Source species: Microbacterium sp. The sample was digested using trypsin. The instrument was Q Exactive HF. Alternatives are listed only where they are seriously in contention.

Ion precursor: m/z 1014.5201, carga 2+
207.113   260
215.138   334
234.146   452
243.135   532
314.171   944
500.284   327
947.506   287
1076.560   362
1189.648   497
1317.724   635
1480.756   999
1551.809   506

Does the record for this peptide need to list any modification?
No modification to report.

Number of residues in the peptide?
It contains 17 residues.

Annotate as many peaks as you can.
215.138 a2, 234.146 y2, 243.135 b2, 314.171 b3, 947.506 y8, 1076.560 y9, 1189.648 y10, 1480.756 y12, 1551.809 y13

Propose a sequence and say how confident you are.
* ELAYAYQLEEQKQSLSK	confident

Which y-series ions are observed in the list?
y2, y8, y9, y10, y12 and y13.

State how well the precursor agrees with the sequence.
The error is +2.2 ppm, given a calculated m/z of 1014.5178.